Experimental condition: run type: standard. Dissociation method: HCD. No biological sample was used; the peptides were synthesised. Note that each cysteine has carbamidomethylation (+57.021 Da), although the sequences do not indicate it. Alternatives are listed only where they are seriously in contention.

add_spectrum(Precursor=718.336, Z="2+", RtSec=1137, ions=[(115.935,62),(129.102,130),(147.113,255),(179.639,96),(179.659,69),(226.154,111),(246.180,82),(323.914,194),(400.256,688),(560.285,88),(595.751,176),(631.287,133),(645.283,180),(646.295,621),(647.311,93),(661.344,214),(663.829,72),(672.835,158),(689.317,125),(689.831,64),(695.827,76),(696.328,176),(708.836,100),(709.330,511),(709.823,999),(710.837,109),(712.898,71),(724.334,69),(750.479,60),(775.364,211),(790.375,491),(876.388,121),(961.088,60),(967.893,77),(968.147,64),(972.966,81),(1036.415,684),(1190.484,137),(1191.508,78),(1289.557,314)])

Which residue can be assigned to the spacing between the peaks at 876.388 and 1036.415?
The residue mass of cysteine (C) with carbamidomethylation is 160.031, which matches the gap of 160.027.

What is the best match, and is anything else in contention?
RCITDETCPGVK, secure

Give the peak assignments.
129.102 y(1)-H2O, 147.113 y(1), 246.180 y(2), 400.256 y(4), 560.285 y(5), 595.751 b(10)^2, 631.287 y(11)-H2O^2, 645.283 b(11)^2, 646.295 b(5), 709.330 precursor-H2O^2, 709.823 precursor-NH3^2, 790.375 y(7), 876.388 b(7), 1036.415 b(8), 1190.484 b(10), 1289.557 b(11)